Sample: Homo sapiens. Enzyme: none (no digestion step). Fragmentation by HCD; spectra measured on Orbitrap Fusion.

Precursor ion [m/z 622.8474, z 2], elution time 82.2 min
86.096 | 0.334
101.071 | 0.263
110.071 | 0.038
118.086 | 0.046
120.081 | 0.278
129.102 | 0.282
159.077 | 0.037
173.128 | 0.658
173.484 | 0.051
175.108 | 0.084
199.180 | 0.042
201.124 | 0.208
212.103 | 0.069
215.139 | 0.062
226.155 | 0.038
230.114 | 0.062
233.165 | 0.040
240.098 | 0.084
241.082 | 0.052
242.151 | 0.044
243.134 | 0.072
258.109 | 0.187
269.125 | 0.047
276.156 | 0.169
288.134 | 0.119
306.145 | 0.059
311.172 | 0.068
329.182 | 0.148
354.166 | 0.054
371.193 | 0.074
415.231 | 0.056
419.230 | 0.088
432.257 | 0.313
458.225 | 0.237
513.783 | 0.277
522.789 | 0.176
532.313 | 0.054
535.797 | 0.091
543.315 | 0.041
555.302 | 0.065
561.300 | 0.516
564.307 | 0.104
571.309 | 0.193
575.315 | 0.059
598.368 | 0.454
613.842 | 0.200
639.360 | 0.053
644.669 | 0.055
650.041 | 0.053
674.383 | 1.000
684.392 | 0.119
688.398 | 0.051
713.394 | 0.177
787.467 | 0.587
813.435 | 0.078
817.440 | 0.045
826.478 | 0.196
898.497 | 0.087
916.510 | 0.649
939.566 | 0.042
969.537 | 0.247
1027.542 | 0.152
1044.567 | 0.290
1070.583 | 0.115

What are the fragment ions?
118.086 y(1)+ +V
175.108 y(2)+ +G
276.156 y(3)+ +T
432.257 y(4)+ +R
561.300 y(5)+ +E
674.383 y(6)+ +L
787.467 y(7)+ +I
916.510 y(8)+ +E
1044.567 y(9)+ +Q
522.789 y(9)++
201.124 b(2)+ +SL
329.182 b(3)+ +Q
458.225 b(4)+ +E
571.309 b(5)+ +I
684.392 b(6)+ +L
813.435 b(7)+ +E
969.537 b(8)+ +R
1070.583 b(9)+ +T
535.797 b(9)++
564.307 b(10)++ +G
415.231 y(4)-NH3+
898.497 y(8)-H2O+
1027.542 y(9)-NH3+
513.783 y(9)-H2O++
311.172 b(3)-H2O+
555.302 b(10)-H2O++
173.128 a(2)+
543.315 a(5)+
613.842 p-H2O++
159.077 internal TG
215.139 internal EI-CO
230.114 internal QE-CO
240.098 internal QE-H2O
242.151 internal LQ
243.134 internal EI
258.109 internal QE
371.193 internal LQE
86.096 L/I immonium
101.071 Q immonium

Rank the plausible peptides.
SLQEILERTGV, probability 99%

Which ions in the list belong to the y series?
y1, y2, y3, y4, y5, y6, y7, y8 and y9.

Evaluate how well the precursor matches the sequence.
Theoretical m/z = 622.8459, thus error = +2.4 ppm.

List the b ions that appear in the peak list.
b2, b3, b4, b5, b6, b7, b8, b9 and b10.